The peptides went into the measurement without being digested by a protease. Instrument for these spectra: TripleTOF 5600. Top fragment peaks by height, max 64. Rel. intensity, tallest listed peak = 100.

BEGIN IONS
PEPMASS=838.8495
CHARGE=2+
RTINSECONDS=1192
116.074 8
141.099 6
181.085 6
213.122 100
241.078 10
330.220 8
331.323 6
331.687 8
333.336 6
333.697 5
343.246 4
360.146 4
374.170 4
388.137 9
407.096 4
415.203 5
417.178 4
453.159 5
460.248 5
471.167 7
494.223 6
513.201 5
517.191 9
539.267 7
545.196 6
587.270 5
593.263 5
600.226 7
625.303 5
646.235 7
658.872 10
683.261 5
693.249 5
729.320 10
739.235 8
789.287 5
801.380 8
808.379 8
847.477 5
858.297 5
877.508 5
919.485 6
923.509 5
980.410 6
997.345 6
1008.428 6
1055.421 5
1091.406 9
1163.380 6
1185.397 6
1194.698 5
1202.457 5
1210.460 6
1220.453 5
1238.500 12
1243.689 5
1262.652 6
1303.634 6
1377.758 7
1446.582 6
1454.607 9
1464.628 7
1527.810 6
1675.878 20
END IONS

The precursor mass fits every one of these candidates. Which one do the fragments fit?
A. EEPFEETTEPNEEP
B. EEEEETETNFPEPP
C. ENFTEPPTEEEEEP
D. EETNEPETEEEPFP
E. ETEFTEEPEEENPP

Choice B, EEEEETETNFPEPP.

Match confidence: 99%
Ions assigned: y1 (116.07) | y2 (213.12) | y7 (801.38) | b3 (388.14) | b4 (517.19) | b5 (646.24) | b9 (1091.41) | b10 (1238.50) | b12 (1464.63) | b2-H2O (241.08) | b7-H2O (858.30) | b10-H2O (1220.45) | b12-H2O (1446.58) | a3 (360.15) | internal FPE (374.17)